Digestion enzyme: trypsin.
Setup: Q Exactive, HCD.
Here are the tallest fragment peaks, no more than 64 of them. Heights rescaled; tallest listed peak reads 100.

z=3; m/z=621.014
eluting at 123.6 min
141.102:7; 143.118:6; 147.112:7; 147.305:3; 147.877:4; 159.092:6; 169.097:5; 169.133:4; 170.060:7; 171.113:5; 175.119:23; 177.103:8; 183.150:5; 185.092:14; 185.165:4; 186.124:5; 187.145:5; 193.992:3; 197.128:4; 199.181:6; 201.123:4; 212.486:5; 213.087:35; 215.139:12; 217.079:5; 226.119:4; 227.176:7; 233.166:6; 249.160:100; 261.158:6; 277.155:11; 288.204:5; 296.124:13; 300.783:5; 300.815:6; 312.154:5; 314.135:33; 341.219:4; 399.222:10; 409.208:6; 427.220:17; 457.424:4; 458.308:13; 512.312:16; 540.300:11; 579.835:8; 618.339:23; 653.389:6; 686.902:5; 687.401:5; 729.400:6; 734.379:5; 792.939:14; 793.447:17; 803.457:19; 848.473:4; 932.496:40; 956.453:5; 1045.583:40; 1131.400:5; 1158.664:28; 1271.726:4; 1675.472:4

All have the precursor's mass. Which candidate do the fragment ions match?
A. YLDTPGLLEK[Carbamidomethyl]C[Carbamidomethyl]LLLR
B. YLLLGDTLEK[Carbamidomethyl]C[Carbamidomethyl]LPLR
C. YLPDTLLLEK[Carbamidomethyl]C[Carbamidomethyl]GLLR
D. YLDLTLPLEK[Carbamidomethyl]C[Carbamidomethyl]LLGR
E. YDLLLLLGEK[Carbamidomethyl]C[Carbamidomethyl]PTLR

Chosen: C (YLPDTLLLEK[Carbamidomethyl]C[Carbamidomethyl]GLLR). How many b and y ions does each candidate match? 5 for A, 4 for B, 12 for C, 8 for D and 3 for E.

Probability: 90%
Peak annotations: 249.160 a_2, 932.496 y_7, 1045.583 y_8, 213.087 internal PD, 314.135 internal PDT, 1158.664 y_9, 618.339 y_5, 175.119 y_1, 803.457 y_6, 427.220 internal LPDT, 793.447 y_13++ isotope, 185.092 internal PD-CO, 792.939 y_13++, 296.124 internal PDT-H2O, 458.308 y_4, 215.139 internal TL, 540.300 internal PDTLL, 277.155 b_2, 579.835 y_9++, 227.176 internal LL, 653.389 internal PDTLLL, 199.181 internal LL-CO, 143.118 internal GL-CO, 687.401 y_11++ isotope, 187.145 internal TL-CO, 171.113 internal GL, 288.204 y_2, 686.902 y_11++, 197.128 internal TL-H2O